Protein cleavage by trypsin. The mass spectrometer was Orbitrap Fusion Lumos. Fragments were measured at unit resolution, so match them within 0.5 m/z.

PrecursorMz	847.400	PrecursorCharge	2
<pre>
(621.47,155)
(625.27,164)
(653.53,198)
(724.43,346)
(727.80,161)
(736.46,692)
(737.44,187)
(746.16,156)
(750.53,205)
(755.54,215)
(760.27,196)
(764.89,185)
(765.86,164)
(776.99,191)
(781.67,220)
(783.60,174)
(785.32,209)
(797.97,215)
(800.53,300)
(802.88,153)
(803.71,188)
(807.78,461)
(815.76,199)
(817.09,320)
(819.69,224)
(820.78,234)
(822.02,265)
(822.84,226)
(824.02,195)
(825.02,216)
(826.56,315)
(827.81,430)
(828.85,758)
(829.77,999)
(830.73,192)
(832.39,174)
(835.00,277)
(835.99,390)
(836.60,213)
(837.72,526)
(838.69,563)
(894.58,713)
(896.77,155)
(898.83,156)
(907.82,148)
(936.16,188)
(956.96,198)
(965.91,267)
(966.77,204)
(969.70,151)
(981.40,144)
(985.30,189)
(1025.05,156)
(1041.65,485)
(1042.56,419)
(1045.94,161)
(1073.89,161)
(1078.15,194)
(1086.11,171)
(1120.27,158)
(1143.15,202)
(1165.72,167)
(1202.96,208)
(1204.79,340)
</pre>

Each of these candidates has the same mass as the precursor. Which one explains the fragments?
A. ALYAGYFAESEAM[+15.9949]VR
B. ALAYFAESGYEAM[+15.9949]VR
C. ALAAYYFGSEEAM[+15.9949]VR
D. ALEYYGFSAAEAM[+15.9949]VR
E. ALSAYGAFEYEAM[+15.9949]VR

Best fit: C
Matched b and y ion counts: 5 for A, 4 for B, 11 for C, 4 for D and 5 for E.

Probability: 99%
Ion assignments:
621.47 y(5)
750.53 y(6)
837.72 y(7)
894.58 y(8)
1041.65 y(9)
1204.79 y(10)
755.54 y(13)^2
653.53 b(6)
800.53 b(7)
838.69 p-H2O^2